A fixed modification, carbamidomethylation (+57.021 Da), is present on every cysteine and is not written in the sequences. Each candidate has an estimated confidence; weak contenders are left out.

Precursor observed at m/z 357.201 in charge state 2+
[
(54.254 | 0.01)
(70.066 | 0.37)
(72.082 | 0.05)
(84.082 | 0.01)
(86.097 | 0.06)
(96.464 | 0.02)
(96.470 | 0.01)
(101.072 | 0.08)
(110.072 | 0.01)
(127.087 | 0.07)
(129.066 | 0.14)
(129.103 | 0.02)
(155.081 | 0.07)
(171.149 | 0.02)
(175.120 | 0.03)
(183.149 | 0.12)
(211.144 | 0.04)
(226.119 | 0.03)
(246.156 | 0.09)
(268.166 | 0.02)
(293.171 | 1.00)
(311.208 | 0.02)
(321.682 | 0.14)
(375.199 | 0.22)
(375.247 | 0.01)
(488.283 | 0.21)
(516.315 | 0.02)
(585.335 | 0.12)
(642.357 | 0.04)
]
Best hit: AGPLEAR
Reliability: very high
Modified residues: none | Calculated mass: 712.3868 Da | Matched intensity: 94% | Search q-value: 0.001 | Neutral mass: 712.387 Da | Order taken from the database: none
Fragment ions: 70.066 = imm(P), 86.097 = imm(L/I), 101.072 = a2, 127.087 = internal GP-CO, 129.066 = b2, 155.081 = internal GP, 175.120 = y1, 183.149 = internal PL-CO, 211.144 = internal PL, 226.119 = b3, 246.156 = y2, 268.166 = internal GPL, 293.171 = y5^2+, 321.682 = y6^2+, 375.199 = y3, 488.283 = y4, 585.335 = y5, 642.357 = y6

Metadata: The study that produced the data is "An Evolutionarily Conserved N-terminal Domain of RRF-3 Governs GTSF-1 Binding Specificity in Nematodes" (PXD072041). The study's record names Caenorhabditis briggsae and Pristionchus pacificus. Gravid adult lysate immunoprecipitation; short SDS-PAGE run, in-gel trypsin digestion, StageTip desalting; nano-LC C18 94 min gradient on Q Exactive Plus, top 10 data-dependent acquisition, label-free quantification with MaxQuant. Conditions of this sample: material: whole animals (gravid adults); genotype: wild type; treatment: IgG control (rabbit IgG); time: adult; extract: immunoprecipitation. Enzyme: trypsin. The spectra come from Q Exactive Plus, and fragmentation was by HCD.